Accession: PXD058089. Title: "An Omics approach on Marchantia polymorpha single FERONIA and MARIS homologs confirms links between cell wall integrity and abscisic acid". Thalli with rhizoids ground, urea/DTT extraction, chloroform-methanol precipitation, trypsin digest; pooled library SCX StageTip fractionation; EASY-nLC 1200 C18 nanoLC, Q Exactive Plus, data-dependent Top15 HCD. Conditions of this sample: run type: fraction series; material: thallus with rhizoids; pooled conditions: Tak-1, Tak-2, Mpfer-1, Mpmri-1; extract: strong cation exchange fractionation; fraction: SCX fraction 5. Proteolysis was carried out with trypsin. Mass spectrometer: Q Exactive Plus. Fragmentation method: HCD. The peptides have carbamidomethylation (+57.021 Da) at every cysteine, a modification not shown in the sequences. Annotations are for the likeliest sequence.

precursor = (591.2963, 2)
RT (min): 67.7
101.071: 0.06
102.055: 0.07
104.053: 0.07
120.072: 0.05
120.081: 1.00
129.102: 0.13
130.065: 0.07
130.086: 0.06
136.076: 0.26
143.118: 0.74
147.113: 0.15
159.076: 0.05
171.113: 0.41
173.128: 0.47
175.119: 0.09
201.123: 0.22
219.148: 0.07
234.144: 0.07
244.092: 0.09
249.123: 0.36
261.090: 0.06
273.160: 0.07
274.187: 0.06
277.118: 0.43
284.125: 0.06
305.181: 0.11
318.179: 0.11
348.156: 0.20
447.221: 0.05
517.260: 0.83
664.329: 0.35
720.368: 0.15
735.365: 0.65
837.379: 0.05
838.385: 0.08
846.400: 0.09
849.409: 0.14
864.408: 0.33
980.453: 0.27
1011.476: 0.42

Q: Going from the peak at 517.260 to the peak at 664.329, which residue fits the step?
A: The peaks are 147.069 apart, matching phenylalanine (F) with residue mass 147.068.

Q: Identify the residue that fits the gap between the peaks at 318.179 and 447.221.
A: Between the peaks lies a gap of 129.042, matching glutamate (E), for which the residue mass is 129.043.

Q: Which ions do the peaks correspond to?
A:
147.113: y(1)+
234.144: y(2)+
305.181: y(3)+
517.260: y(5)+
664.329: y(6)+
735.365: y(7)+
864.408: y(8)+
1011.476: y(9)+
171.113: b(2)+
318.179: b(3)+
447.221: b(4)+
129.102: y(1)-H2O+
130.086: y(1)-NH3+
846.400: y(8)-H2O+
143.118: a(2)+
159.076: int AS
249.123: int FE-CO
277.118: int FE
284.125: int PDA
348.156: int FEA
102.055: Imm-E
120.081: Imm-F

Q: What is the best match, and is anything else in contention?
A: AVFEAFPDASK (very high, 99%)

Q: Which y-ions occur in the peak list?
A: y1, y2, y3, y5, y6, y7, y8 and y9.